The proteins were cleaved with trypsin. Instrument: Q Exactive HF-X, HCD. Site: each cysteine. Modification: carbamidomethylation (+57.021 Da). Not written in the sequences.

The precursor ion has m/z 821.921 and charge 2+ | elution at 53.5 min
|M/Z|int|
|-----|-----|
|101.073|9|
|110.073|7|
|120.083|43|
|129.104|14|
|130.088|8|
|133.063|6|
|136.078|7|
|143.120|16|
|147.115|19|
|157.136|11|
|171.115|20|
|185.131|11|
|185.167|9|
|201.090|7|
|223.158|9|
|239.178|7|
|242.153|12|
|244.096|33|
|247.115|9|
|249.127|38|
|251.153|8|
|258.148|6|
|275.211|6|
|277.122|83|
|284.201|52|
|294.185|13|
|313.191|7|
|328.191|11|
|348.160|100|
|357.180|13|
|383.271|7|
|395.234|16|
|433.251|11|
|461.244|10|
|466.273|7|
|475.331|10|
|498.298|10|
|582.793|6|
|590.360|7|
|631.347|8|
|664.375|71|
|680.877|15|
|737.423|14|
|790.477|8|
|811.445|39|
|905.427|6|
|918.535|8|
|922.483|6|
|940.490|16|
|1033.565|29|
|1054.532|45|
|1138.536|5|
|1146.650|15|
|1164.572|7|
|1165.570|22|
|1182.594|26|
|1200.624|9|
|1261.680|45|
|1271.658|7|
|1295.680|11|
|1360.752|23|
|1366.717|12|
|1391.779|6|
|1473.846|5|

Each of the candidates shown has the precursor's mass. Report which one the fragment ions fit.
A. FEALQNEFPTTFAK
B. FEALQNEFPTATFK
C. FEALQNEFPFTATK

Answer: B, FEALQNEFPTATFK. Number of matched b and y ions: 12 for A, 14 for B and 11 for C.

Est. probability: 99%
Interpreted peaks:
147.115 y1
294.185 y2
395.234 y3
466.273 y4
664.375 y6
811.445 y7
940.490 y8
1054.532 y9
1182.594 y10
1295.680 y11
1366.717 y12
277.122 b2
348.160 b3
461.244 b4
129.104 y1-H2O
130.088 y1-NH3
922.483 y8-H2O
1165.570 y10-NH3
582.793 y10-H2O++
249.127 a2
433.251 a4
157.136 AL-CO internal
185.131 AL internal
201.090 EA internal
242.153 LQ internal
244.096 NE internal
313.191 ALQ internal
101.073 immonium Q
120.083 immonium F